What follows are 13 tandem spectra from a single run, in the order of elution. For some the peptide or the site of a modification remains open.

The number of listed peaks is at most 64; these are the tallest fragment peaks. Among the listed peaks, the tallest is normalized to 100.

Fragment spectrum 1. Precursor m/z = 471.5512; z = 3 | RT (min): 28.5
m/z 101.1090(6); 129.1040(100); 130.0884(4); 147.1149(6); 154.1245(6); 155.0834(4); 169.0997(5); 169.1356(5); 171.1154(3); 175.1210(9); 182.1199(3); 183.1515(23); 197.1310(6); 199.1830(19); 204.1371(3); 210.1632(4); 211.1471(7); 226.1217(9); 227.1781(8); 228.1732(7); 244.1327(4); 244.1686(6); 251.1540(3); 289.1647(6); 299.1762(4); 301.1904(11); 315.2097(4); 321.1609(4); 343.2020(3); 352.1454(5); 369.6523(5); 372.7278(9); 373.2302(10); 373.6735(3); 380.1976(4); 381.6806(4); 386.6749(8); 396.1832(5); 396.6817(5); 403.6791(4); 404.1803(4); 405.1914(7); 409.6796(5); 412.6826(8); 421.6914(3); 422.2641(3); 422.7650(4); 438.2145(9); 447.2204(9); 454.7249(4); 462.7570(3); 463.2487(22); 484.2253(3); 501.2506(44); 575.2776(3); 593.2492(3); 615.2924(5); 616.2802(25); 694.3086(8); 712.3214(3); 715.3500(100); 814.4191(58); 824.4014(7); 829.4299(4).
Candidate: IHEIDDDDDTPK [0.60]
Interpreted peaks: 101.1090 = immonium K, 129.1040 = y1-18, 130.0884 = y1-17, 147.1149 = y1, 244.1686 = y2, 251.1540 = b2, 380.1976 = b3, 575.2776 = y5

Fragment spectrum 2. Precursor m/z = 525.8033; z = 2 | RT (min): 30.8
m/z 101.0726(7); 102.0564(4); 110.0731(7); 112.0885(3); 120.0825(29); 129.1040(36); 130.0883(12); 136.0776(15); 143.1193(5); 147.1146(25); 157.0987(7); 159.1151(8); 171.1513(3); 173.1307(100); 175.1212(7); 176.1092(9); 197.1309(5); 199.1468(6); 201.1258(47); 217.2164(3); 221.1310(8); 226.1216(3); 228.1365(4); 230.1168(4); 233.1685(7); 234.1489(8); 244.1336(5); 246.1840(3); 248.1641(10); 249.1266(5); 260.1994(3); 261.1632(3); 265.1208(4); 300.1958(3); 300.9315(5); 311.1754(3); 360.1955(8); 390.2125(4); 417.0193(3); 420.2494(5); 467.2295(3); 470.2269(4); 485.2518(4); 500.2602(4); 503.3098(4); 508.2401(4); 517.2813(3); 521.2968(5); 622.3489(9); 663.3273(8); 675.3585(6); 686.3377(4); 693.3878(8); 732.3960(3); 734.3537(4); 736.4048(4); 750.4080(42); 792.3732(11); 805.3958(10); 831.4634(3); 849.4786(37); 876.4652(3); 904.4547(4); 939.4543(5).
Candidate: SIVGATTTATK via the M+1 peak [0.99]
Theoretical neutral mass: 1048.5764 Da
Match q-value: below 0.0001
Interpreted peaks: 129.1040 = y1-18, 130.0883 = y1-17, 147.1146 = y1, 157.0987 = internal VG, 173.1307 = a2, 201.1258 = b2, 228.1365 = internal VGA, 230.1168 = internal GAT, 248.1641 = y2, 300.1958 = b3, 420.2494 = y4, 521.2968 = y5, 622.3489 = y6, 693.3878 = y7, 732.3960 = y8-18, 750.4080 = y8, 831.4634 = y9-18, 849.4786 = y9

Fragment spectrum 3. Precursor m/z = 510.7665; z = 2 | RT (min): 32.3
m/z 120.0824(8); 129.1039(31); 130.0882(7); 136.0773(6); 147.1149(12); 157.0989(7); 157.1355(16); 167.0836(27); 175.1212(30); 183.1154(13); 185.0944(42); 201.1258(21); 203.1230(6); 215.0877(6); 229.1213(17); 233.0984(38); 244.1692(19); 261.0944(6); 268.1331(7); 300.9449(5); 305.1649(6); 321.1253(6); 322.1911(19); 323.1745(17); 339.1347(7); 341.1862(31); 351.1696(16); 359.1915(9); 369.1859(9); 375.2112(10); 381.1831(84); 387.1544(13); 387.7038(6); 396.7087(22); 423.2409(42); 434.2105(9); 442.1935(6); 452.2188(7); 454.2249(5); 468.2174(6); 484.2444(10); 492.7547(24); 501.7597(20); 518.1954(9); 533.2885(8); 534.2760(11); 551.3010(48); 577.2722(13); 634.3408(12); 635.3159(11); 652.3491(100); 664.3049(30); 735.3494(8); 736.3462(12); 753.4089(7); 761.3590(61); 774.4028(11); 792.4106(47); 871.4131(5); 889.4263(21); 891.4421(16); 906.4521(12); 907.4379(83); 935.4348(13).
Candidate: LDGT(-h2o)TQTFR [0.65]
Interpreted peaks: 120.0824 = immonium F, 157.0989 = internal T(-h2o)T-28, 167.0836 = internal T(-h2o)T-18, 175.1212 = y1, 185.0944 = internal T(-h2o)T, 201.1258 = a2, 229.1213 = b2, 268.1331 = b3-18, 305.1649 = y2-17, 322.1911 = y2, 341.1862 = a4, 351.1696 = b4-18, 359.1915 = y6-18^2, 369.1859 = b4, 387.7038 = y7-18^2, 396.7087 = y7^2, 423.2409 = y3, 452.2188 = b5-18, 454.2249 = y8^2, 501.7597 = parent-18^2, 533.2885 = y4-18, 534.2760 = y4-17, 551.3010 = y4, 634.3408 = y5-18, 652.3491 = y5, 774.4028 = y7-18, 792.4106 = y7, 889.4263 = y8-18, 907.4379 = y8

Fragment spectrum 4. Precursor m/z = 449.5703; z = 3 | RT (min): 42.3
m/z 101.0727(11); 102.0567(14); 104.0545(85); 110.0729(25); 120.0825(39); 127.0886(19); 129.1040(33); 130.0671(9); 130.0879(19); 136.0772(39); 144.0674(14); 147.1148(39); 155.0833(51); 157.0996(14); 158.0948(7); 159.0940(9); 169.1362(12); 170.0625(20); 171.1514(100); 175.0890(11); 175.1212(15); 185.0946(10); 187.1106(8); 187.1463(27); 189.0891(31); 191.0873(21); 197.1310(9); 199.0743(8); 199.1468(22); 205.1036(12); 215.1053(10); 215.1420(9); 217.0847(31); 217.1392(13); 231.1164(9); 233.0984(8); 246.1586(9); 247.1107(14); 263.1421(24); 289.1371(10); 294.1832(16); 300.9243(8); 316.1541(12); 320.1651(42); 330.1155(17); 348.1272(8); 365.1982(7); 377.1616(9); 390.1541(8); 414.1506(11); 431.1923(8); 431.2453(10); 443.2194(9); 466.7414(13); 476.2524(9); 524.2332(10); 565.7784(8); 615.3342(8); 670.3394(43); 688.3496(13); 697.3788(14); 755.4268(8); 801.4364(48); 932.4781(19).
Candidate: VVDTMIT(fo)QHFK [0.90]
Theoretical neutral mass: 1345.6700 Da
Precursor mass error: +14.1 ppm
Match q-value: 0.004
Interpreted peaks: 101.0727 = immonium Q, 104.0545 = immonium M, 110.0729 = immonium H, 120.0825 = immonium F, 129.1040 = y1-18, 130.0879 = y1-17, 147.1148 = y1, 171.1514 = a2, 187.1106 = internal VD-28, 189.0891 = internal DT-28, 199.0743 = internal DT-18, 199.1468 = b2, 205.1036 = internal TM-28, 215.1053 = internal VD, 217.0847 = internal DT, 233.0984 = internal TM, 294.1832 = y2, 316.1541 = internal VDT, 330.1155 = internal DTM-18, 348.1272 = internal DTM, 431.2453 = y3, 466.7414 = y7^2, 565.7784 = y9-18^2, 670.3394 = y5-18, 688.3496 = y5, 801.4364 = y6, 932.4781 = y7

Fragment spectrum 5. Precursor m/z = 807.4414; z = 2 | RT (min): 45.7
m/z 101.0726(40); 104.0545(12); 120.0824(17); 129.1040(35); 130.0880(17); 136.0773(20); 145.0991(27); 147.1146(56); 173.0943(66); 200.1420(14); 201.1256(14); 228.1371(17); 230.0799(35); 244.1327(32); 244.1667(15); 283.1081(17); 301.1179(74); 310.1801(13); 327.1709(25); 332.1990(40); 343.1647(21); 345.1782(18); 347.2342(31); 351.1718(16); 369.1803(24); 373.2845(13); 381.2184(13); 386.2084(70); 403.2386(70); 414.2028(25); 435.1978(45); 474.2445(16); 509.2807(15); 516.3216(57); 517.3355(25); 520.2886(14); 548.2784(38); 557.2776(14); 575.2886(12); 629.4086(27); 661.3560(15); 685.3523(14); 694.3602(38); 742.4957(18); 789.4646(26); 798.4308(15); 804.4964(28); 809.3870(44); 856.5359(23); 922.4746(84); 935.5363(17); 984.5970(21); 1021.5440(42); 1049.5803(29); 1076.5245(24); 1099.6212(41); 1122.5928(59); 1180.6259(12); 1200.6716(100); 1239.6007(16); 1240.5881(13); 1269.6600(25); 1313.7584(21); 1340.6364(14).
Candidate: AN(deam)NITDQNLIIAGQK [0.85]; else ANN(deam)ITDQNLIIAGQK [0.15]
Theoretical neutral mass: 1612.8420 Da
Precursor mass error: +16.2 ppm
Interpreted peaks (top candidate): 101.0726 = immonium Q, 129.1040 = y1-18, 130.0880 = y1-17, 147.1146 = y1, 283.1081 = b3-18, 301.1179 = b3, 332.1990 = y3, 343.1647 = internal N(deam)NI, 386.2084 = y4-17, 403.2386 = y4, 414.2028 = b4, 516.3216 = y5, 629.4086 = y6, 742.4957 = y7, 798.4308 = parent-18^2, 856.5359 = y8, 984.5970 = y9, 1099.6212 = y10, 1200.6716 = y11, 1313.7584 = y12

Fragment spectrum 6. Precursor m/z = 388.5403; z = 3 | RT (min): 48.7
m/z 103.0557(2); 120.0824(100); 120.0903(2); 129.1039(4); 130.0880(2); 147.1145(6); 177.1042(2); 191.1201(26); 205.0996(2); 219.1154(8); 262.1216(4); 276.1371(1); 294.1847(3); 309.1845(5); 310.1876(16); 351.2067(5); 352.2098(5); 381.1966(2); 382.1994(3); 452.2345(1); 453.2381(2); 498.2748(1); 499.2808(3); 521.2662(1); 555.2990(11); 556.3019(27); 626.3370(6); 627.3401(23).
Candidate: not identified

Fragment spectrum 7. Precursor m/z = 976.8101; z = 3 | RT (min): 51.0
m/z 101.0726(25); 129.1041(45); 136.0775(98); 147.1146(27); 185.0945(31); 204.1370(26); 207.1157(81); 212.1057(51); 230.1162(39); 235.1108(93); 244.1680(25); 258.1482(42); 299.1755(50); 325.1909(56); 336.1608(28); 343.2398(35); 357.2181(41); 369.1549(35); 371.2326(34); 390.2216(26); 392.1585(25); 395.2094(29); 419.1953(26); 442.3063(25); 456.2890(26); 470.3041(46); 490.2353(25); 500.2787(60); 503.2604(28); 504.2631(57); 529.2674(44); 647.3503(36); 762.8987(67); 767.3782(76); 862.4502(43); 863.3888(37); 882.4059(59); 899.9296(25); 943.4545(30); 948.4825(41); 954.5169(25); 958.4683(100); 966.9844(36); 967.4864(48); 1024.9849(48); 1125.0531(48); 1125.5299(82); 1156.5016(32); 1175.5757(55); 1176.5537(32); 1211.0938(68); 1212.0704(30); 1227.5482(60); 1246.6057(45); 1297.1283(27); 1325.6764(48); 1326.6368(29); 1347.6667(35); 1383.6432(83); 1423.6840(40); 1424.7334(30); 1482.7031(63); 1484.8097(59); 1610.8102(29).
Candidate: YATTAATSLYSGPYKVEGWN(deam)GTNNSFK [0.90]
Theoretical neutral mass: 2927.3614 Da
Precursor mass error: +16.1 ppm
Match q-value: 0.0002
Interpreted peaks: 129.1041 = y1-18, 136.0775 = immonium Y, 147.1146 = y1, 207.1157 = a2, 235.1108 = b2, 336.1608 = b3, 357.2181 = internal KVE, 419.1953 = b4-18, 490.2353 = b5-18, 767.3782 = y7, 862.4502 = b9-18, 882.4059 = y8, 899.9296 = y16^2, 943.4545 = y17^2, 1024.9849 = y18^2, 1125.0531 = y20^2, 1175.5757 = y21^2, 1211.0938 = y22^2, 1246.6057 = y23^2, 1297.1283 = y24^2, 1347.6667 = y25^2

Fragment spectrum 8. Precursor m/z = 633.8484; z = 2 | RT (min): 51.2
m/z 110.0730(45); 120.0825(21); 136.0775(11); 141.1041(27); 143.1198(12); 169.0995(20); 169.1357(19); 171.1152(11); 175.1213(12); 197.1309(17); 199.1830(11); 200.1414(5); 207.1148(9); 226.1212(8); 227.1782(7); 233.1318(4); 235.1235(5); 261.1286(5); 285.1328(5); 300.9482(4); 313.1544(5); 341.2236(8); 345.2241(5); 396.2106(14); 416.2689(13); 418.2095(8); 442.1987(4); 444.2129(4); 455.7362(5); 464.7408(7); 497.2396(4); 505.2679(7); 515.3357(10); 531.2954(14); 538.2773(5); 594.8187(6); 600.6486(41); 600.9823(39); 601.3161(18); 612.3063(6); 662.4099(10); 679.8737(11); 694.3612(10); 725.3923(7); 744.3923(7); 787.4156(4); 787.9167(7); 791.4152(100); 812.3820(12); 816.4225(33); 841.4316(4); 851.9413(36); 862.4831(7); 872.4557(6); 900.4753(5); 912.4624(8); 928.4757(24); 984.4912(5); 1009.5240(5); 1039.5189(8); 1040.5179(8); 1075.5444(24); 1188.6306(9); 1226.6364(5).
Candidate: IINIGSMQSFR via the M+1 peak [0.50]
Interpreted peaks: 120.0825 = immonium F, 175.1213 = y1, 199.1830 = a2, 227.1782 = b2, 341.2236 = b3, 812.3820 = y7, 1039.5189 = y9, 1040.5179 = y9+i

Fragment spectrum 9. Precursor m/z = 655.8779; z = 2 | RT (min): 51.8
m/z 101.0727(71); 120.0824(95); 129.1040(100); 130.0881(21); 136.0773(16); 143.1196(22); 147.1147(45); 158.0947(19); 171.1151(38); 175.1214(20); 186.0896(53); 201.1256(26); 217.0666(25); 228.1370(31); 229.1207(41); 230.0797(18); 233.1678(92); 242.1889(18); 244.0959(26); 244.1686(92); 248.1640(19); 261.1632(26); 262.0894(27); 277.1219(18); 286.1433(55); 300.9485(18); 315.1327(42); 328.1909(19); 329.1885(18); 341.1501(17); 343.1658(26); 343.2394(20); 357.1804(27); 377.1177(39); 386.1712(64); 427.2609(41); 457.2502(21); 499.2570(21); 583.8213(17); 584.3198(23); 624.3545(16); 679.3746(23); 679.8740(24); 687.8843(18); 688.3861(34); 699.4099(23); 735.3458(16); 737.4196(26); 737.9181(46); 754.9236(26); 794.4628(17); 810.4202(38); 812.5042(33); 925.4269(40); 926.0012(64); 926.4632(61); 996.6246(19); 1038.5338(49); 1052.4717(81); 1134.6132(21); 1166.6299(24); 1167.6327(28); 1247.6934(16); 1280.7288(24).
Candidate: (cam)-AGEALLQEVVPK [0.75]
Interpreted peaks: 101.0727 = a1, 129.1040 = y1-18, 130.0881 = y1-17, 147.1147 = y1, 158.0947 = a2, 186.0896 = b2, 244.1686 = y2, 315.1327 = b3, 328.1909 = internal EVV, 343.2394 = y3, 357.1804 = internal QEV, 386.1712 = b4, 427.2609 = internal EALL, 499.2570 = b5, 699.4099 = y6, 812.5042 = y7, 996.6246 = y9

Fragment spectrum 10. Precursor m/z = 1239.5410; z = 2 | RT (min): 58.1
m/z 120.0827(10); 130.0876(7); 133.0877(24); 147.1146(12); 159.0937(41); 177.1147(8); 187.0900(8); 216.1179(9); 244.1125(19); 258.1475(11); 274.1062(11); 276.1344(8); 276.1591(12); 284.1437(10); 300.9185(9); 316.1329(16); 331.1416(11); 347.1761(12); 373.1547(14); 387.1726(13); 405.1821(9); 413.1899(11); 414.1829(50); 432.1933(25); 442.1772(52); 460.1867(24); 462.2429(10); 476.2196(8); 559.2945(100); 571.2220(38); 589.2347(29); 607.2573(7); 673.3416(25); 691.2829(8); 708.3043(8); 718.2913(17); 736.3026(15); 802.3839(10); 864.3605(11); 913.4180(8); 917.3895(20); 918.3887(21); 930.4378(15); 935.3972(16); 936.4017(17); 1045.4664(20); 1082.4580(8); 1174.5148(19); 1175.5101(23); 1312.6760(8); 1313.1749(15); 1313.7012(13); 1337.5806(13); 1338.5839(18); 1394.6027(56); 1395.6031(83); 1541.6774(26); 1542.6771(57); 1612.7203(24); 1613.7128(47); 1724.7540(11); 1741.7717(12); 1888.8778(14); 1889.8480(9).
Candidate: ESGWEFQAFGYEDQENPWEK via the M+2 peak [0.99]
Theoretical neutral mass: 2475.0291 Da
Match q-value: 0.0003
Interpreted peaks: 120.0827 = immonium F, 130.0876 = y1-17, 147.1146 = y1, 159.0937 = immonium W, 216.1179 = internal GW-28, 244.1125 = internal GW, 258.1475 = y2-18, 274.1062 = b3, 276.1591 = y2, 284.1437 = internal PW, 316.1329 = internal WE, 331.1416 = internal SGW, 347.1761 = internal FQA, 373.1547 = internal GWE, 387.1726 = internal EFQ-18, 405.1821 = internal EFQ, 413.1899 = internal PWE, 432.1933 = a4, 442.1772 = b4-18, 460.1867 = b4, 462.2429 = y3, 476.2196 = internal EFQA, 559.2945 = y4, 571.2220 = b5-18, 589.2347 = b5, 673.3416 = y5, 708.3043 = a6, 718.2913 = b6-18, 736.3026 = b6, 802.3839 = y6, 864.3605 = b7, 913.4180 = y7-17, 917.3895 = b8-18, 918.3887 = b8-17, 930.4378 = y7, 935.3972 = b8, 936.4017 = b8+i, 1045.4664 = y8, 1082.4580 = b9, 1174.5148 = y9, 1175.5101 = y9+i, 1337.5806 = y10, 1338.5839 = y10+i, 1394.6027 = y11, 1395.6031 = y11+i, 1541.6774 = y12, 1542.6771 = y12+i, 1612.7203 = y13, 1613.7128 = y13+i

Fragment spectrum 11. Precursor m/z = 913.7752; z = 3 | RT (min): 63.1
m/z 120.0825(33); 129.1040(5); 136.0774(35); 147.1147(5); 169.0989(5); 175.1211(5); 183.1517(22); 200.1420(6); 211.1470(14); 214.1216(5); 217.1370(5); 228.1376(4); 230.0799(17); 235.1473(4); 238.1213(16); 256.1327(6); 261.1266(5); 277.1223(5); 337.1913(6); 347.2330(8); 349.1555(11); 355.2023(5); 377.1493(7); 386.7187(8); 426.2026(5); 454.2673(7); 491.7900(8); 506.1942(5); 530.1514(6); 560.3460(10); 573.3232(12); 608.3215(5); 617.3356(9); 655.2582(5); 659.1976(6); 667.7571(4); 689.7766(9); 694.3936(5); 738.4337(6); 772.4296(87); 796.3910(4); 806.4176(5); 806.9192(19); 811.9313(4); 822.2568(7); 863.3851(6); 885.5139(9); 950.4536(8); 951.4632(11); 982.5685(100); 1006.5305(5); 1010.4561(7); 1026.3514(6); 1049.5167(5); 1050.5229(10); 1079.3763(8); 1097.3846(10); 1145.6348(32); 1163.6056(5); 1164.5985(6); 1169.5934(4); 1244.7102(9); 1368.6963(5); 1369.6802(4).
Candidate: DGGFEEYFTAPASVVYPIPDNVSLK with an aluminium ion in place of three protons (+23.958 Da); the site is not settled [0.90]
Interpreted peaks: 120.0825 = immonium F, 129.1040 = y1-18, 136.0774 = immonium Y, 147.1147 = y1, 169.0989 = internal AP, 183.1517 = internal PI-28, 211.1470 = internal PI, 214.1216 = internal NV, 230.0799 = b3, 238.1213 = internal PAS-18, 256.1327 = internal PAS, 261.1266 = internal YP, 347.2330 = y3, 349.1555 = a4, 355.2023 = internal PASV, 377.1493 = b4, 386.7187 = y7^2, 426.2026 = internal PDNV, 491.7900 = y9^2, 530.1514 = b5, 560.3460 = y5, 573.3232 = y10^2, 617.3356 = internal PASVVY, 659.1976 = b6, 772.4296 = y7, 822.2568 = b7, 885.5139 = y8, 982.5685 = y9, 1145.6348 = y10, 1244.7102 = y11

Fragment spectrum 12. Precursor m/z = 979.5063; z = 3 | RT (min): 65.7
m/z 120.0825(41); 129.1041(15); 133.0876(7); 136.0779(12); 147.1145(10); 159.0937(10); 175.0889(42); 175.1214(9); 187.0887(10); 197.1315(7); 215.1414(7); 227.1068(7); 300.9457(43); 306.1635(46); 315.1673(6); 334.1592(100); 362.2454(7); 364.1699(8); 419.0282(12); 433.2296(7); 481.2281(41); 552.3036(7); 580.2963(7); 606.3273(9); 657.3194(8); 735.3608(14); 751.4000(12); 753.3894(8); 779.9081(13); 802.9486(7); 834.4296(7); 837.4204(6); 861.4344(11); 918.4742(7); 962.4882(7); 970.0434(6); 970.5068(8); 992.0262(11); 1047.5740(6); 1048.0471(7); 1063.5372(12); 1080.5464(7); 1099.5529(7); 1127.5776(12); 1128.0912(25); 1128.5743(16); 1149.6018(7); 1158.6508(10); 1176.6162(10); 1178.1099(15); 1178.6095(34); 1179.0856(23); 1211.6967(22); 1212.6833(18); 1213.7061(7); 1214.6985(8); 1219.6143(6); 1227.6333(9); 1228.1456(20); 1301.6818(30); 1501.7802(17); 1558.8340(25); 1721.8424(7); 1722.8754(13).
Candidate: FWFVTGSQFLYGPEVLTQVEEDSKK via the M+2 peak [0.99]
Theoretical neutral mass: 2933.4487 Da
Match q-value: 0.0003
Interpreted peaks: 120.0825 = immonium F, 129.1041 = y1-18, 136.0779 = immonium Y, 147.1145 = y1, 159.0937 = immonium W, 197.1315 = internal LT-18, 215.1414 = internal LT, 227.1068 = internal PE, 306.1635 = a2, 334.1592 = b2, 362.2454 = y3, 433.2296 = internal WFV, 481.2281 = b3, 552.3036 = a4, 580.2963 = b4, 735.3608 = y6, 751.4000 = y13^2, 779.9081 = y14^2, 834.4296 = y7, 861.4344 = y15^2, 962.4882 = y8, 1063.5372 = y9, 1127.5776 = y20^2, 1176.6162 = y10, 1178.1099 = y21^2, 1178.6095 = y21^2+i, 1227.6333 = y22^2, 1228.1456 = y22^2+i, 1501.7802 = y13

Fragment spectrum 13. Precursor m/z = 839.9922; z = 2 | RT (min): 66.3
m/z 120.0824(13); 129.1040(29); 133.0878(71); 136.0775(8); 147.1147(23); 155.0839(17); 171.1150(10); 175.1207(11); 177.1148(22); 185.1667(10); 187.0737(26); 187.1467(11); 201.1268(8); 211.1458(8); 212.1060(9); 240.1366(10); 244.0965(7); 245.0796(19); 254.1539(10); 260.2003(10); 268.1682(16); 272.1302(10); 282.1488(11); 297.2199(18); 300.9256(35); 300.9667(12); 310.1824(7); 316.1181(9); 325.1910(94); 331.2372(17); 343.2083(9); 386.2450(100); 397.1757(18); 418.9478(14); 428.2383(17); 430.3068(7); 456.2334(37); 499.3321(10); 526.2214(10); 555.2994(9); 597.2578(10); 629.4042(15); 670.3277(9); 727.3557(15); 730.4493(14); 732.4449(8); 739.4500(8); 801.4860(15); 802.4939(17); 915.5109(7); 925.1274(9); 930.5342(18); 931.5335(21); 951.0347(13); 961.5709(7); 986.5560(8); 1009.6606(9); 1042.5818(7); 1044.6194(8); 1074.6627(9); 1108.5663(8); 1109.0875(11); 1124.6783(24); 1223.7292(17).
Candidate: (+26)-AGLGMVDGIVQLIPAAK [0.90]
Theoretical neutral mass: 1677.9488 Da
Precursor mass error: +12.6 ppm
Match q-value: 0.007
Interpreted peaks: 129.1040 = y1-18, 147.1147 = y1, 155.0839 = b2, 201.1268 = y2-17, 240.1366 = internal PAA, 268.1682 = b3, 325.1910 = b4, 386.2450 = y4, 428.2383 = a5, 456.2334 = b5, 499.3321 = y5, 555.2994 = b6, 670.3277 = b7, 727.3557 = b8, 1009.6606 = y10, 1124.6783 = y11, 1223.7292 = y12

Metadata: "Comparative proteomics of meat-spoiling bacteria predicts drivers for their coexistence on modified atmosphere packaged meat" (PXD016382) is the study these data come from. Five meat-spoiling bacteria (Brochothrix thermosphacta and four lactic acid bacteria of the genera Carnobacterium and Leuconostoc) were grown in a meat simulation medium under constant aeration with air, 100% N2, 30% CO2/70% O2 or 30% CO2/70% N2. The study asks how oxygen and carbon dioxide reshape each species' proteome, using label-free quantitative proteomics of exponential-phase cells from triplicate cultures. The enzyme used for digestion was trypsin. Fragmentation: HCD; instrument: Q Exactive HF-X.